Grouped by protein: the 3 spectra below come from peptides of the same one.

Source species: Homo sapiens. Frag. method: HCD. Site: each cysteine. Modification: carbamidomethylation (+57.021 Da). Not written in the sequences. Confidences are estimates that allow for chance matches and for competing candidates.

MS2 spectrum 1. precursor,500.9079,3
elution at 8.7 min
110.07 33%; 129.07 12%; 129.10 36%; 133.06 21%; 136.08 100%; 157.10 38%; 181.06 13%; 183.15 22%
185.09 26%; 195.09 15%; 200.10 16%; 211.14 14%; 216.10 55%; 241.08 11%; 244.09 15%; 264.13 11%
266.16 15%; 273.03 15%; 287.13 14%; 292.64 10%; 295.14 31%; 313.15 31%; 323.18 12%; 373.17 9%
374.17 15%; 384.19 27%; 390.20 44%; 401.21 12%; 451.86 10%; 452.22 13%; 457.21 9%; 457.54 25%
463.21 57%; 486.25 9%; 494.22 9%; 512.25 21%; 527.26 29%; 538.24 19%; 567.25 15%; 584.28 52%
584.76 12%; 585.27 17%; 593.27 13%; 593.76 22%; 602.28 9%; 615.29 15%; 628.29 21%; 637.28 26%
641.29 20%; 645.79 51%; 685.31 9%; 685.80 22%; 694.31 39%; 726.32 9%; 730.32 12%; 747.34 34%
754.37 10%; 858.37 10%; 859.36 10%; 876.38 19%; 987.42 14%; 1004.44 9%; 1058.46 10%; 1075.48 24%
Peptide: IPSQAQEYGHKEN (99%)
Assigned peaks: {"Imm-H": 110.07, "y1": 133.06, "Imm-Y": 136.08, "int(PS-28)": 157.10, "a2": 183.15, "int(PS)": 185.09, "int(GH)": 195.09, "int(QA)": 200.10, "b2": 211.14, "int(SQ)": 216.10, "y2-18": 244.09, "y4^2": 264.13, "int(HK)": 266.16, "int(SQA)": 287.13, "y5^2": 292.64, "int(PSQ-18)": 295.14, "int(PSQ)": 313.15, "int(GHK)": 323.18, "y3-17": 373.17, "y6^2": 374.17, "int(PSQA)": 384.19, "y3": 390.20, "int(GHKE)": 452.22, "y12^3": 463.21, "int(YGHK)": 486.25, "int(PSQAQ)": 512.25, "y4": 527.26, "y9^2": 538.24, "y5-17": 567.25, "y5": 584.28, "y10-18^2": 593.27, "y10-17^2": 593.76, "y10^2": 602.28, "y11-17^2": 637.28, "int(PSQAQE)": 641.29, "y11^2": 645.79, "y12-18^2": 685.31, "y12-17^2": 685.80, "y12^2": 694.31, "y6-17": 730.32, "y6": 747.34, "b7": 754.37, "y7-18": 858.37, "y7-17": 859.36, "y7": 876.38, "y8-17": 987.42, "y8": 1004.44, "y9-17": 1058.46, "y9": 1075.48}

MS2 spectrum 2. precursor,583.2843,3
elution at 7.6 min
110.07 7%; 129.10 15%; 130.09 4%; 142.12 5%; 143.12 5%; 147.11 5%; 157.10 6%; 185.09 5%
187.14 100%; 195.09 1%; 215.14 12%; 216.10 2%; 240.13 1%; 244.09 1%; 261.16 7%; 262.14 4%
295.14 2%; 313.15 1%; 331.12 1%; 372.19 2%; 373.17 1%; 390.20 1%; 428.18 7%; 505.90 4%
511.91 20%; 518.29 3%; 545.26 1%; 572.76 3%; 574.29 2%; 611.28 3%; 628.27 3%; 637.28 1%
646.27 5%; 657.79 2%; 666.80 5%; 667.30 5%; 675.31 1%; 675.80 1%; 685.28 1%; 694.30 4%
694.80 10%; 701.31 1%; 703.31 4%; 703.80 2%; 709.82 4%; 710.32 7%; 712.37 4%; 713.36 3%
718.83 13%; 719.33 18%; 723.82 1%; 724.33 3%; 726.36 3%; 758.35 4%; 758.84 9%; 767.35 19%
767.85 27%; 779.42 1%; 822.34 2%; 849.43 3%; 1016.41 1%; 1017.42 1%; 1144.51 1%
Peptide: TIPSQDQEHGHKENK (99%)
Assigned peaks: {"Imm-H": 110.07, "y1-18": 129.10, "y1-17": 130.09, "y1": 147.11, "int(PS-28)": 157.10, "int(PS)": 185.09, "a2": 187.14, "int(HG)": 195.09, "b2": 215.14, "int(SQ)": 216.10, "int(QD)": 244.09, "y2": 261.16, "int(PSQ-18)": 295.14, "int(PSQ)": 313.15, "int(SQD)": 331.12, "y3-18": 372.19, "y3-17": 373.17, "y3": 390.20, "int(PSQD)": 428.18, "y13^3": 511.91, "y4": 518.29, "y9-17^2": 545.26, "y10^2": 611.28, "y11-17^2": 666.80, "y11^2": 675.31, "int(PSQDQE)": 685.28, "y12-18^2": 709.82, "y12-17^2": 710.32, "y6": 712.37, "y12^2": 718.83, "y12^2+i": 719.33, "y13-18^2": 758.35, "y13-17^2": 758.84, "y13^2": 767.35, "y13^2+i": 767.85, "y7": 849.43}

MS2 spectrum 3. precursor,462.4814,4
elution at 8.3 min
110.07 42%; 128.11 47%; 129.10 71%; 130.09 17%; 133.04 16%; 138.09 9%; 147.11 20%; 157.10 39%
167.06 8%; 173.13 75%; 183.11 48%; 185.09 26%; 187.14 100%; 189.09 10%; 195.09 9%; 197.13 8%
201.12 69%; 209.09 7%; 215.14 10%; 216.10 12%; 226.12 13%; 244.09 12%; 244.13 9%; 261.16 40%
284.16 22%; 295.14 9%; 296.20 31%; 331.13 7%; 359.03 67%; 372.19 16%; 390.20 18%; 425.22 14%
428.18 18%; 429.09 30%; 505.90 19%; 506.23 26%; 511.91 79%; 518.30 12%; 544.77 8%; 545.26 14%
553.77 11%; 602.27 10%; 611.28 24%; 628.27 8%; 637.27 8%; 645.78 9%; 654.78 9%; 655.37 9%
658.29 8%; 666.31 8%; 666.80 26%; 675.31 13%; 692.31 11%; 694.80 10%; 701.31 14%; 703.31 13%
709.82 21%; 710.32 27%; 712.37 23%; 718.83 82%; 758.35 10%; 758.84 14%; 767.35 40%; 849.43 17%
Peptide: VTIPSQDQEHGHKENK (99%)
Assigned peaks: {"Imm-H": 110.07, "y1-18": 129.10, "y1-17": 130.09, "y1": 147.11, "int(PS-28)": 157.10, "a2": 173.13, "b2-18": 183.11, "int(PS)": 185.09, "int(TI-28)": 187.14, "int(HG)": 195.09, "int(TI-18)": 197.13, "b2": 201.12, "int(TI)": 215.14, "int(SQ)": 216.10, "int(QD)": 244.09, "y2-17": 244.13, "y2": 261.16, "b3-18": 296.20, "int(SQD)": 331.13, "y3-18": 372.19, "y3": 390.20, "y7^2": 425.22, "int(PSQD)": 428.18, "y13^3": 511.91, "y9-18^2": 544.77, "y9-17^2": 545.26, "y9^2": 553.77, "y10-18^2": 602.27, "y10^2": 611.28, "y11-18^2": 666.31, "y11-17^2": 666.80, "y11^2": 675.31, "y12-18^2": 709.82, "y12-17^2": 710.32, "y6": 712.37, "y12^2": 718.83, "y13-18^2": 758.35, "y13-17^2": 758.84, "y13^2": 767.35, "y7": 849.43}

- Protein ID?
  Semenogelin-2 (SEMG2, Q02383).

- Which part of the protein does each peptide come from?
  IPSQAQEYGHKEN (392-404), VTIPSQDQEHGHKENK (450-465), TIPSQDQEHGHKENK (451-465).

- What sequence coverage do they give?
  In residues: 29 of 582, or 5%.